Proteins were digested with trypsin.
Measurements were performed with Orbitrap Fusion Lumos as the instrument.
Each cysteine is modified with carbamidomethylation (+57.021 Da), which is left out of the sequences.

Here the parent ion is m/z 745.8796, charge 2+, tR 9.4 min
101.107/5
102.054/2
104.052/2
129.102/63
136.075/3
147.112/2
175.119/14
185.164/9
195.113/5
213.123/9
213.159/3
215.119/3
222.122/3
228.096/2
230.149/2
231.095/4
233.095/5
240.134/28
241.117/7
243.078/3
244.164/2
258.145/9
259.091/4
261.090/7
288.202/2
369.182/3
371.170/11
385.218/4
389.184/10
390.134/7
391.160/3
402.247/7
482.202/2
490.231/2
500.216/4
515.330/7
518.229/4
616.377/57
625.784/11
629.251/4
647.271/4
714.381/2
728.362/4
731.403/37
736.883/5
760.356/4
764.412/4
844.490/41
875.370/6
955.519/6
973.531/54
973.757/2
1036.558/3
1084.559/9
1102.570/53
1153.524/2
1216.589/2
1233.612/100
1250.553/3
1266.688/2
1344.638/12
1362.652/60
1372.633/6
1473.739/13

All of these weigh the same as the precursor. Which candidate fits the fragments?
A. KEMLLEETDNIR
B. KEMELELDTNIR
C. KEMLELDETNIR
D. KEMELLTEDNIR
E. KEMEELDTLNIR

Best fit: E
Matches (b and y ions) = 8 for A, 12 for B, 8 for C, 10 for D and 17 for E.

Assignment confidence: confident
Fragment annotation: [(101.107, "a1"), (102.054, "imm. E"), (104.052, "imm. M"), (175.119, "y1"), (230.149, "a2"), (231.095, "EE-CO internal"), (233.095, "EM-CO internal"), (240.134, "b2-H2O"), (241.117, "b2-NH3"), (243.078, "EM-H2O internal"), (258.145, "b2"), (259.091, "EE internal"), (261.090, "EM internal"), (288.202, "y2"), (371.170, "b3-H2O"), (385.218, "y3-NH3"), (389.184, "b3"), (390.134, "EME internal"), (402.247, "y3"), (490.231, "a4"), (500.216, "b4-H2O"), (515.330, "y4"), (518.229, "b4"), (616.377, "y5"), (629.251, "b5-H2O"), (647.271, "b5"), (714.381, "y6-NH3"), (731.403, "y6"), (736.883, "prec-H2O++"), (760.356, "b6"), (844.490, "y7"), (875.370, "b7"), (955.519, "y8-H2O"), (973.531, "y8"), (1084.559, "y9-H2O"), (1102.570, "y9"), (1216.589, "y10-NH3"), (1233.612, "y10"), (1344.638, "y11-H2O"), (1362.652, "y11")]